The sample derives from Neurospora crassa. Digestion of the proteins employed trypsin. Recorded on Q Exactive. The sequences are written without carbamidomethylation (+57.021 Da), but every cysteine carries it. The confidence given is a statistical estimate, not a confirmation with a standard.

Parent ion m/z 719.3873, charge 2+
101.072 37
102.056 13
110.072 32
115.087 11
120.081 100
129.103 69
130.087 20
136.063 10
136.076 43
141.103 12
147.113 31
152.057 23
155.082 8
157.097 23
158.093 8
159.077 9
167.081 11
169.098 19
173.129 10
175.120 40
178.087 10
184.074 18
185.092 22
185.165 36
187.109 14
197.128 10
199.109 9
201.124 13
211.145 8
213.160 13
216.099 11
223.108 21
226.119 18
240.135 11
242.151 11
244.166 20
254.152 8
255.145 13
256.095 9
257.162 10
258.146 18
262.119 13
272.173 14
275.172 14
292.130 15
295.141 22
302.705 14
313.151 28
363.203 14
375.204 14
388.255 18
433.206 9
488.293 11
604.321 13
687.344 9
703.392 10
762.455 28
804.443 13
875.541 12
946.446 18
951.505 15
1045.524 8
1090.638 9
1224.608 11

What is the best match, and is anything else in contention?
YSPSQIGGFILQK
Estimated probability: 0.99

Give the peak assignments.
Imm-Q = 101.07 | Imm-F = 120.08 | y1-H2O = 129.10 | y1-NH3 = 130.09 | Imm-Y = 136.08 | y1 = 147.11 | a2 = 223.11 | y2-H2O = 257.16 | y2-NH3 = 258.15 | int GGF = 262.12 | y2 = 275.17 | int PSQ-H2O = 295.14 | int PSQ = 313.15 | int IGGF = 375.20 | y3 = 388.26 | y7 = 762.46 | y8 = 875.54 | y10 = 1090.64

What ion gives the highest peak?
The signal at m/z 120.081 corresponds to Imm-F, namely the immonium ion of phenylalanine.

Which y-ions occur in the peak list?
y1, y2, y3, y7, y8 and y10.

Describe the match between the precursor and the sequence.
Computed m/z 719.3905, giving -4.4 ppm error.